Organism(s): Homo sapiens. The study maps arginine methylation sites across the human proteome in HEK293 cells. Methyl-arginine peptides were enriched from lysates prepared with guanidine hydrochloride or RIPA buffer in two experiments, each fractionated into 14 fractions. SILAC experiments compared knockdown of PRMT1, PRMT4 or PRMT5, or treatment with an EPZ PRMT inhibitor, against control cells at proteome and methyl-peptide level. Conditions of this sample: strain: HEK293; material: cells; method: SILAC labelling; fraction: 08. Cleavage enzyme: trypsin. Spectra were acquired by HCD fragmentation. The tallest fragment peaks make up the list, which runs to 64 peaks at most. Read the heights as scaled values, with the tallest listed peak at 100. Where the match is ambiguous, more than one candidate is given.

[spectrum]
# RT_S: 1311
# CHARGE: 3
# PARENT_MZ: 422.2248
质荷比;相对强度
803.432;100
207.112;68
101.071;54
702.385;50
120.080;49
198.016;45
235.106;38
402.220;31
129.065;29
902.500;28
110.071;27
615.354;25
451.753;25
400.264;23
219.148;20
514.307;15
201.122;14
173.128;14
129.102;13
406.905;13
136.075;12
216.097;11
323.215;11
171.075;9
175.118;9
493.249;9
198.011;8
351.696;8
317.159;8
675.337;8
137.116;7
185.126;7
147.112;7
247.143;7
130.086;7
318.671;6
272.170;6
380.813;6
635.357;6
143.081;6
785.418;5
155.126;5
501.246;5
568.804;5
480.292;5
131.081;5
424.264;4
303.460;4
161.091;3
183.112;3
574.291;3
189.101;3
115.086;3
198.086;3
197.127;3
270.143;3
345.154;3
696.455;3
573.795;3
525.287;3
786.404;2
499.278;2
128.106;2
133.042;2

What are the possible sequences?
{"GASFVTSTNPRK": 0.99}

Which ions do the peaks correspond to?
y7 at 803.432, int(SF-CO) at 207.112, a2 at 101.071, y6 at 702.385, imm F at 120.080, int(SF) at 235.106, y7^2 at 402.220, b2 at 129.065, y8 at 902.500, y5 at 615.354, y8^2 at 451.753, y3 at 400.264, int(FV-CO) at 219.148, y4 at 514.307, int(VT) at 201.122, int(VT-CO) at 173.128, y1-H2O at 129.102, b3 at 216.097, y6^2 at 351.696, y1 at 147.112, int(FV) at 247.143, y1-NH3 at 130.086, y7-H2O at 785.418, y10^2 at 568.804, int(VT-H2O) at 183.112, b3-H2O at 198.086, b4-H2O at 345.154, y9^2 at 525.287, y7-NH3 at 786.404